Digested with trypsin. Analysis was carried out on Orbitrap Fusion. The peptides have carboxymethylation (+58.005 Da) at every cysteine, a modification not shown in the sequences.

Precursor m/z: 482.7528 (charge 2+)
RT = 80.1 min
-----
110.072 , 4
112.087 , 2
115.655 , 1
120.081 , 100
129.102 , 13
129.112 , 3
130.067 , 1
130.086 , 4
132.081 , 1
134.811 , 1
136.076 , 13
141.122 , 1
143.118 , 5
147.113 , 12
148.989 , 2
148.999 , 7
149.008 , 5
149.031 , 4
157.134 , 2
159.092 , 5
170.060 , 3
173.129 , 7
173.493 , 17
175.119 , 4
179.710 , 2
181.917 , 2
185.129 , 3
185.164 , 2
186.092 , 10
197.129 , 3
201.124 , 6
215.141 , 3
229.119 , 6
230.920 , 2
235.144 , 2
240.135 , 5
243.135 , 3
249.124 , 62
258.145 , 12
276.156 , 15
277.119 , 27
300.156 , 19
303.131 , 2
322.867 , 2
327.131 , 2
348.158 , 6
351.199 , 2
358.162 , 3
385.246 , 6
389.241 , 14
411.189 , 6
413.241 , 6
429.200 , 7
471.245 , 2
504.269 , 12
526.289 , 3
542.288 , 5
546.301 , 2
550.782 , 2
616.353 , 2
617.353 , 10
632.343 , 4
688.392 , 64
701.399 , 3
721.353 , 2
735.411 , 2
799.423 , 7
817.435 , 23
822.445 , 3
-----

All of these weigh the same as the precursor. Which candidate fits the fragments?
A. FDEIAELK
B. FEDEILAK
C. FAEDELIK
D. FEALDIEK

D: FEALDIEK. Matched b and y ions: 3 for A, 4 for B, 4 for C and 9 for D.

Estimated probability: 0.99
Labelled peaks:
120.081	imm(F)
129.102	y1-H2O
130.086	y1-NH3
147.113	y1
157.134	int(AL-CO)
185.129	int(AL)
201.124	int(LD-CO)
215.141	int(IE-CO)
229.119	int(LD)
243.135	int(IE)
249.124	a2
258.145	y2-H2O
276.156	y2
277.119	b2
300.156	int(ALD)
348.158	b3
358.162	int(DIE)
389.241	y3
413.241	int(ALDI)
429.200	int(EALD)
471.245	int(LDIE)
504.269	y4
617.353	y5
688.392	y6
799.423	y7-H2O
817.435	y7